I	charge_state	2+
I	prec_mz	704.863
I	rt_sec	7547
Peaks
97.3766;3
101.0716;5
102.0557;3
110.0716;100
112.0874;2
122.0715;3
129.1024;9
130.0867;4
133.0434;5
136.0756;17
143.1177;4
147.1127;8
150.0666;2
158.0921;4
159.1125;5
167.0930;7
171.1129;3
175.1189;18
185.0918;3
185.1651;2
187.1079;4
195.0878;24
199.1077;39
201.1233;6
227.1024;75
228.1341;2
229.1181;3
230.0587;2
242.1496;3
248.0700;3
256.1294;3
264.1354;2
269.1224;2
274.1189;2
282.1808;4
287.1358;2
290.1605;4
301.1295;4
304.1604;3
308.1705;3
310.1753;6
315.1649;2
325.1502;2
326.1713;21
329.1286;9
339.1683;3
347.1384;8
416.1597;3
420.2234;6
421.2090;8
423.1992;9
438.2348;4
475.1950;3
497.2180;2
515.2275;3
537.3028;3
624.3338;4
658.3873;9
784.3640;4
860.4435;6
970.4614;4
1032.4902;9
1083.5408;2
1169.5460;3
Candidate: PEVLSVC[Carbamidomethyl]SVQYK
ID confidence: 99%
PTMs: carbamidomethylation on C7
Chemical formula: C62H101N15O20S
Monoisotopic mass: 1407.7068 Da
Matched intensity: 47%
Backbone bonds with an ion: 9 of 11
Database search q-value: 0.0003
Precursor neutral mass: 1407.711 Da
Termini: one end was not made by the enzyme
Peak labels: 101.0716 (immonium Q); 102.0557 (immonium E); 129.1024 (y1-H2O); 130.0867 (y1-NH3); 133.0434 (immonium C(cam)); 136.0756 (immonium Y); 147.1127 (y1); 199.1077 (a2); 227.1024 (b2); 310.1753 (y2); 315.1649 (internal-SVQ); 326.1713 (b3); 329.1286 (internal-SVC[Carbamidomethyl]-H2O); 347.1384 (internal-SVC[Carbamidomethyl]); 420.2234 (y3-H2O); 421.2090 (y3-NH3); 438.2348 (y3); 475.1950 (internal-C[Carbamidomethyl]SVQ); 537.3028 (y4); 624.3338 (y5); 784.3640 (y6); 970.4614 (y8); 1083.5408 (y9)

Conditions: The sample derives from Chlamydomonas reinhardtii. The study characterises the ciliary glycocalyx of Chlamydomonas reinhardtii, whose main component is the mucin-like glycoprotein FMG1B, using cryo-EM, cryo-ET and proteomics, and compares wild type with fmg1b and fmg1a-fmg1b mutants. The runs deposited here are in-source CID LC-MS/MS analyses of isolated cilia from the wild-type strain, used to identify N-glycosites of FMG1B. Isolated cilia lysed in Tris/SDS buffer with sonication, 60 µg protein digested with trypsin and desalted; nano-LC on a 50 cm C18 column, Q Exactive HF, in-source collision-induced dissociation MS/MS for N-glycopeptide identification. The sample: strain: M32; genotype: wild type; material: isolated cilia. The enzyme used for digestion was trypsin. Instrument: Q Exactive HF; fragmentation: HCD.